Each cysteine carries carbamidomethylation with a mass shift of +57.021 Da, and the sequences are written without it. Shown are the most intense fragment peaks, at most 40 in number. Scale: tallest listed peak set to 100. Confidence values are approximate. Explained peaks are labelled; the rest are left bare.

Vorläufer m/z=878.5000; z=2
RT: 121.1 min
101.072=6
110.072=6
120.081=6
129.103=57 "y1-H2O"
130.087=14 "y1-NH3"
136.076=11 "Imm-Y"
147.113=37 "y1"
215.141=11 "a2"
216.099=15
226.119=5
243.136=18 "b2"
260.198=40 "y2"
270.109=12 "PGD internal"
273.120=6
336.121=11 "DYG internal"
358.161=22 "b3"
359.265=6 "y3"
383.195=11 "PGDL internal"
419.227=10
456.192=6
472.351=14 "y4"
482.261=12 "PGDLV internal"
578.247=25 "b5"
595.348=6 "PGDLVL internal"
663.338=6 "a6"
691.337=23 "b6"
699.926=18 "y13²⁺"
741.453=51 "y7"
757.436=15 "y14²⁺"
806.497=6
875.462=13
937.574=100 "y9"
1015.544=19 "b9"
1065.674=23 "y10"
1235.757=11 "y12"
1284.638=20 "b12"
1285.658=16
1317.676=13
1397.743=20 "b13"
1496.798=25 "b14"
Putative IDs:
1. IEDYGLKPVPGDLVLK [secure, 99%]
Modified residues: none | Intensity explained: 85% | From protein: Pseudouridylate synthase 7 homolog (PUS7, Q96PZ0) | Organism: Homo sapiens | Order not fixed by the main ion series: I1-E2, P8-V9, P10-D12

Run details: The material is from Homo sapiens. Sample details: strain: MCF7; material: cell line. Digested with trypsin. Fragmented using HCD.